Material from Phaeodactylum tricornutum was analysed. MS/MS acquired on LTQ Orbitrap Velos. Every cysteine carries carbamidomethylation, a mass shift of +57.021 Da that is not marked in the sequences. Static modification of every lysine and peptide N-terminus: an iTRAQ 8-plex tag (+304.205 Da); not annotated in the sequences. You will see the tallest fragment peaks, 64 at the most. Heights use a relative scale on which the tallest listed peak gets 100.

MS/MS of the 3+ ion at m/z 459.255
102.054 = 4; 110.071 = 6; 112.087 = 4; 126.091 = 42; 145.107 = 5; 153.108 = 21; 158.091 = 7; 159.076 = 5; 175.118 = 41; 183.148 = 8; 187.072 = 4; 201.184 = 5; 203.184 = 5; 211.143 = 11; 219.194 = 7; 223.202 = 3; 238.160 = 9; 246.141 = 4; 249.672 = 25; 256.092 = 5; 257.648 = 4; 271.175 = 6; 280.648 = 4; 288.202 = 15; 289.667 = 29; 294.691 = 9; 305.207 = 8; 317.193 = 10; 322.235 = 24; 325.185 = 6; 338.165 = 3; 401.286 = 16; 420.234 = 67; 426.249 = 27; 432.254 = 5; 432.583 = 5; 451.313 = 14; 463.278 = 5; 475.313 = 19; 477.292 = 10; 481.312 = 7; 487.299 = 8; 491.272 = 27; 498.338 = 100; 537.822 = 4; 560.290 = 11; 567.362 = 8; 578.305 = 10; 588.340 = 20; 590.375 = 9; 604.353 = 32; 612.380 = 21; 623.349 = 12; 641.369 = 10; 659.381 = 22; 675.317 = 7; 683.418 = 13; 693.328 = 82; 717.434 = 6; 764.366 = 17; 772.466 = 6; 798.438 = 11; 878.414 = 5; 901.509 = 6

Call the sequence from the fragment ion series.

The precursor ion at m/z 459.255 carries charge 3+, so its neutral mass is 1374.743 Da.

The y-ion series, read from the C-terminus, with a start of 19.018 (water plus a proton):
y1 175.118: +156.100 = R
y2 288.202: +113.084 = L/I
y3 401.286: +113.084 = L/I
y4 498.338: +97.052 = P
y5 612.380: +114.042 = N
y6 683.418: +71.038 = A
y7 798.438: +115.020 = D
Intact peptide (MH+) less the final y ion: 577.31 = perhaps C(+57.02) + L/I, or S + W, after taking off the terminal +304.21 (order unknown)

Reading from the N-terminal end, the b series starts at a proton (1.007):
b1 420.234: +419.227 = D with the terminal +304.21
b2 491.272: +71.038 = A
b3 578.305: +87.033 = S
b4 693.328: +115.023 = D
b5 764.366: +71.038 = A
b6 878.414: +114.048 = N

DASDANPLIR is the matched peptide, and its calculated mass is 1374.741 Da. Telling L from I takes more than these masses.

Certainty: 99%
Assignments: y4 = 498.338, b4 = 693.328, b1 = 420.234, y1 = 175.118, b2 = 491.272, y4²⁺ = 249.672, y5 = 612.380, b5 = 764.366, y3 = 401.286, y2 = 288.202, y6 = 683.418, internal-PL = 211.143, b3-H2O = 560.290, y7 = 798.438, b3 = 578.305, intact tag = 305.207, internal-PL-CO = 183.148, b4-H2O = 675.317, y1-NH3 = 158.091, y4-NH3 = 481.312, internal-NPL = 325.185, y2-NH3 = 271.175, b6 = 878.414, a2 = 463.278, internal-AS = 159.076, internal-DA = 187.072, Imm-R-NH3 = 112.087